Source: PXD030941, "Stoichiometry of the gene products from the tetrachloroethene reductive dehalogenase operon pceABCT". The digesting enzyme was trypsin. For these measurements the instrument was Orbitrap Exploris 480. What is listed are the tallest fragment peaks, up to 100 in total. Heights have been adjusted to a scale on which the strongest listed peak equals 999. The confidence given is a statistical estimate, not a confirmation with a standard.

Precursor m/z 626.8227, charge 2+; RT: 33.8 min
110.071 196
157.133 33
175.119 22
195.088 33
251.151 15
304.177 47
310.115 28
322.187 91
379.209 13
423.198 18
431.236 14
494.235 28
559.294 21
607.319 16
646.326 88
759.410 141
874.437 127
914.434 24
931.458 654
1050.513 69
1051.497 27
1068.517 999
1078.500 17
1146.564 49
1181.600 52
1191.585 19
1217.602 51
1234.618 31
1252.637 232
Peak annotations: 110.071 = imm(H), 157.133 = a2, 175.119 = y1, 195.088 = internal-HG, 251.151 = internal-LH, 304.177 = b3-H2O, 310.115 = internal-HGD, 322.187 = b3, 379.209 = b4, 423.198 = internal-LHGD, 431.236 = y3, 494.235 = b5, 559.294 = y4, 607.319 = b6, 646.326 = y5, 759.410 = y6, 874.437 = y7, 914.434 = y8-NH3, 931.458 = y8, 1050.513 = y9-H2O, 1051.497 = y9-NH3, 1068.517 = y9, 1181.600 = y10, 1252.637 = precursor
Proposed peptide: ALHGDLSQQQR [99%]
Mods: none
Error: -0.9 ppm
Cleavages seen: 9 of 10
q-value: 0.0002
Neutral mass: 1251.631 Da
Termini: one end was not made by the enzyme
Order not fixed by the main ion series: none